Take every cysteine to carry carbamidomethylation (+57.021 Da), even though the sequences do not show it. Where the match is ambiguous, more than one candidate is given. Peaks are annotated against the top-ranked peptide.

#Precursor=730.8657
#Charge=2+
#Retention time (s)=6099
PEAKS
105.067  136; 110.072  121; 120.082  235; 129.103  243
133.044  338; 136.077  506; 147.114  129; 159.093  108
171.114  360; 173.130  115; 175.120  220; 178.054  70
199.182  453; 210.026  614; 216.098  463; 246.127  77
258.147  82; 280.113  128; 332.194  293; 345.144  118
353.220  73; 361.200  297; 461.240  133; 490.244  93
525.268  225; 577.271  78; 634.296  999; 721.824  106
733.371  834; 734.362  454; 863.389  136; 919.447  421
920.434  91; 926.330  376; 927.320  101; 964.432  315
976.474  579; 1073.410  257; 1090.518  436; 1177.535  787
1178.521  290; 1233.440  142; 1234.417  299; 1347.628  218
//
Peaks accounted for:
ion	m/z
y5	634.30
y6	733.37
y10	1177.54
y8	976.47
y9	1090.52
y7	919.45
b2	171.11
y2	361.20
b6-NH3	525.27
y1	175.12
y12	1347.63
imm. W	159.09
y3	490.24
internal GLS	258.15
y4	577.27
b4-H2O	353.22
Candidate: IGLSNGWVGSEWR - 0.99
Theoretical neutral mass: 1459.7208 Da
Precursor error: -2.7 ppm
Matched intensity: 46%
Cleavages seen: 12 of 12
Precursor neutral mass: 1459.717 Da
Residues the ladder does not order: none

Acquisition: The proteins underwent trypsin digestion. Instrument used: Q Exactive.